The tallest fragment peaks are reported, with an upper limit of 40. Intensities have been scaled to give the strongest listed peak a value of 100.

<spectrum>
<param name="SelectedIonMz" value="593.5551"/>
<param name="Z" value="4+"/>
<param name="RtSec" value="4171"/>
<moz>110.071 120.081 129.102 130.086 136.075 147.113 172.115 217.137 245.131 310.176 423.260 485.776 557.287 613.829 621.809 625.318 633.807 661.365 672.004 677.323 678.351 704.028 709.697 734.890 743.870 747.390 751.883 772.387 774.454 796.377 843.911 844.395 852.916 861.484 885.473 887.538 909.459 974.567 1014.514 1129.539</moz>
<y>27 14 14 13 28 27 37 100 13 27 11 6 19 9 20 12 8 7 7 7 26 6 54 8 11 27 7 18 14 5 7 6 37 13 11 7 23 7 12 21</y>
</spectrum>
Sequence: MIIYRDLISHDELFSDIYK
Conf.: firm
PTMs: none | Chemical formula: C109H167N25O32S | Monoisotopic mass: 2370.1930 Da | Share of listed intensity explained: 63% | Backbone bonds with an ion: 13 of 18 | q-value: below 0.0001 | From protein: Translationally-controlled tumor protein (Tpt1, P63028) | Protein positions: 1-19 | Organism: Mus musculus | Order not fixed by the main ion series: Y4-I8, S15-D16
Annotated peaks: {"147.113": "y1+", "310.176": "y2+", "423.260": "y3+", "625.318": "y5+", "772.387": "y6+", "885.473": "y7+", "1014.514": "y8+", "1129.539": "y9+", "633.807": "y10++", "677.323": "y11++", "672.004": "y16+++", "709.697": "y17+++", "747.390": "y18+++", "245.131": "b2+", "743.870": "b12++", "129.102": "y1-H2O+", "130.086": "y1-NH3+", "217.137": "a2+", "110.071": "H immonium", "120.081": "F immonium", "136.075": "Y immonium"}

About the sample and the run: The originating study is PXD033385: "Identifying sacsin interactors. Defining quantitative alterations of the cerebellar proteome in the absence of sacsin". The study's record names Homo sapiens and Mus musculus. Mouse cerebellum lysed in 8 M urea, in-solution trypsin digestion, label-free nLC-ESI-MS/MS on Orbitrap Exploris 480; sacsin immunoprecipitation eluates from differentiated SH-SY5Y cells analysed on Q Exactive HF. Sample details: strain: C57BL/6; material: cerebellum; genotype: wild type; extract: whole tissue lysate (8 M urea); method: Orbitrap Exploris 480. For digestion, trypsin was used. The technique used to fragment the peptides was HCD.